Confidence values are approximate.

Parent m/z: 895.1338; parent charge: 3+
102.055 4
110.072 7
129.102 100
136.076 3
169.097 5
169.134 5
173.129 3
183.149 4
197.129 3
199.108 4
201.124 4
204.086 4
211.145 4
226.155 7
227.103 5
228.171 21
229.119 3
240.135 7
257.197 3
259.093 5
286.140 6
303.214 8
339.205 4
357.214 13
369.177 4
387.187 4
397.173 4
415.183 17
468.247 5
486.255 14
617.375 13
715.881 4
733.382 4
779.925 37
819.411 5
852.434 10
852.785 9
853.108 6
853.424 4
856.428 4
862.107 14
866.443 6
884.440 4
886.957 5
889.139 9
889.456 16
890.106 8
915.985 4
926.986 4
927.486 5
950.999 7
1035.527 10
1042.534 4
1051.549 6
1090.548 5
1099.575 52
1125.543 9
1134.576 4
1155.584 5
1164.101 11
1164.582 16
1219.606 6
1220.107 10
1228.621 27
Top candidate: VKEEPAEAVGDWRKNIEDKADRK (confidence 90%)
Mods: none | Monoisotopic mass: 2682.3725 Da | Error: +2.6 ppm | Order taken from the database: P5-E7, A8-D11, W12-D18, K19-D21, R22-K23
Matched peaks: y2 at 303.214; y5 at 617.375; y12++ at 779.925; y16++ at 950.999; y19++ at 1099.575; y20++ at 1164.101; y21++ at 1228.621; y21+++ at 819.411; y22+++ at 862.107; b2 at 228.171; b3 at 357.214; b4 at 486.255; b11 at 1125.543; y1-H2O at 129.102; y18-NH3++ at 1042.534; y19-H2O++ at 1090.548; y20-NH3++ at 1155.584; y21-H2O++ at 1219.606; y21-NH3++ at 1220.107; b2-NH3 at 211.145; b3-H2O at 339.205; b4-H2O at 468.247; precursor-H2O+++ at 889.139; precursor-NH3+++ at 889.456; int PA at 169.097; int EP-CO at 199.108; int EP at 227.103; int EE at 259.093; int PAEA at 369.177; int KEE at 387.187; immonium E at 102.055

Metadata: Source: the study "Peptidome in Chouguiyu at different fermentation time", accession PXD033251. Sample source (organism): Siniperca chuatsi. Protease: none. MS instrument: Q Exactive HF | fragmentation: HCD.